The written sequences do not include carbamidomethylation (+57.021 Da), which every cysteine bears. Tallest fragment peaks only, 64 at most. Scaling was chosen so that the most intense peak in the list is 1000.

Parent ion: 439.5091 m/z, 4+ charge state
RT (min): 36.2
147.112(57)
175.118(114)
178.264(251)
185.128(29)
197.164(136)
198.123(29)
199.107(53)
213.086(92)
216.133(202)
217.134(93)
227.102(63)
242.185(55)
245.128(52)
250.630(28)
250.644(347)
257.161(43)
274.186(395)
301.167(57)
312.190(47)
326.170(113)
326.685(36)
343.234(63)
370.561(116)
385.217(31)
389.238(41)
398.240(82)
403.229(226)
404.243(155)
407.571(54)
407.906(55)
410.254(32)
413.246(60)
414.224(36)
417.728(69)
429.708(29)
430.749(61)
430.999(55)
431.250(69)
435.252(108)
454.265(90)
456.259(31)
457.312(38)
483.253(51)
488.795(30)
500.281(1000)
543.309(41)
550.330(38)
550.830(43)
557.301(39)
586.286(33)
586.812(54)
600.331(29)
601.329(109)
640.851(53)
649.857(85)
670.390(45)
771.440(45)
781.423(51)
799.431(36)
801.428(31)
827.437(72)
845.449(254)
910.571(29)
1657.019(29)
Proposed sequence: KISKPDLKPFTPEVR
Probability: 99%
Mods: none | Molecular formula: C81H135N21O22 | Precursor error: -1.0 ppm | Intensity explained: 66% | Bonds covered: 8 of 14 | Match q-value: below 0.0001 | Observed mass: 1754.007 Da
Peak annotations: y1 at 175.118; y2 at 274.186; y3 at 403.229; y4 at 500.281; y4++ at 250.644; y5 at 601.329; y5++ at 301.167; y7 at 845.449; y11++ at 649.857; b2 at 242.185; b4 at 457.312; b8 at 910.571; y2-NH3 at 257.161; y3-H2O at 385.217; y4-NH3 at 483.253; y7-H2O at 827.437; y7-H2O++ at 414.224; y11-H2O++ at 640.851; b3-NH3 at 312.190; b6-NH3++ at 326.685; precursor-NH3++++ at 435.252; SK-H2O internal at 198.123; TP internal at 199.107; PD internal at 213.086; SK internal at 216.133; PF-CO internal at 217.134; PE internal at 227.102; PF internal at 245.128; PDL internal at 326.170; KPDL internal at 454.265

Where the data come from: Experimental condition: organism: Papio (baboon). The protease here was trypsin. Instrument: Orbitrap Fusion Lumos, HCD.